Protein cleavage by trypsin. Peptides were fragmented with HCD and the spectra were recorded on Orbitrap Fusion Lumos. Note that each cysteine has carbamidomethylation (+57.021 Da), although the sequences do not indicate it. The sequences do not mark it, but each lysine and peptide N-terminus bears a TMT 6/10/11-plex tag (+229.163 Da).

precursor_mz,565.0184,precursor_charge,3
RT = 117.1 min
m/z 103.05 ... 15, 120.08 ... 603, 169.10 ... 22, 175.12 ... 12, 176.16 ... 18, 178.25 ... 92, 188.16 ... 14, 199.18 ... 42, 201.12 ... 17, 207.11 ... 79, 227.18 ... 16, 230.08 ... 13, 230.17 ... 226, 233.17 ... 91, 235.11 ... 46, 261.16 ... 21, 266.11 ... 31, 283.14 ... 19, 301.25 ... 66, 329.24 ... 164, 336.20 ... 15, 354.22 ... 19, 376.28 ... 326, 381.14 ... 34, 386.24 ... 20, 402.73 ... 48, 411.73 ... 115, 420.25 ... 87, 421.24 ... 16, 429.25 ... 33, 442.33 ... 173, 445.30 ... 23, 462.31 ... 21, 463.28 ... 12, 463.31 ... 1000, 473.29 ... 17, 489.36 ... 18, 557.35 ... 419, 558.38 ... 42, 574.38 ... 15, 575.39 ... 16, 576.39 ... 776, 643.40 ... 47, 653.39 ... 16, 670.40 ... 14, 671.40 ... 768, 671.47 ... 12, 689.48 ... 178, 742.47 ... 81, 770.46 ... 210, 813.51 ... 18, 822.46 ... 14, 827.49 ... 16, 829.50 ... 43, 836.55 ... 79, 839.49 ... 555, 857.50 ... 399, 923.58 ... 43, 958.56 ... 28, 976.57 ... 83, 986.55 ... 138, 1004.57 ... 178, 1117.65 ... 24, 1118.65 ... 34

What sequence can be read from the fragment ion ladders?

Precursor (3+) at m/z 565.0184: neutral mass 1692.033 Da.

The y-ion series, read from the C-terminus, with a start of 19.018 (water plus a proton):
y1 376.28: +357.26 = K(+229.16)
y2 463.31: +87.03 = S
y3 576.39: +113.08 = L/I
y4 689.48: +113.09 = L/I
y5 836.55: +147.07 = F
y6 923.58: +87.03 = S
Last y -> MH+ (whole peptide): 769.46 = unidentified residues

b series read N-terminus first; origin at a proton (1.007):
b1 329.24: +328.23 = V with the terminal +229.16
b2 442.33: +113.09 = L/I
b3 557.35: +115.02 = D
b4 671.40: +114.05 = N
b5 770.46: +99.06 = V
b6 857.50: +87.04 = S
b7 1004.57: +147.07 = F
b8 1117.65: +113.08 = L/I
Last b -> MH+ - H2O (whole peptide): 557.38 = unidentified residues

The match is VLDNVSFILSK (calculated mass 1692.023 Da). Telling L from I takes more than these masses.

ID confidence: 99%
Assigned peaks: 463.31 y2, 576.39 y3, 671.40 b4, 120.08 imm(F), 839.49 b6-H2O, 557.35 b3, 857.50 b6, 376.28 y1, 230.17 whole tag, 770.46 b5, 1004.57 b7, 689.48 y4, 442.33 b2, 329.24 b1, 986.55 b7-H2O, 233.17 internal FI-CO, 976.57 a7, 742.47 a5, 207.11 internal SF-CO, 836.55 y5, 301.25 a1, 643.40 a4, 235.11 internal SF, 829.50 a6, 923.58 y6, 558.38 y3-H2O, 199.18 internal IL-CO, 1117.65 b8, 445.30 y2-H2O, 261.16 internal FI, 201.12 internal LS, 227.18 internal IL, 653.39 b4-H2O, 230.08 internal DN, 671.47 y4-H2O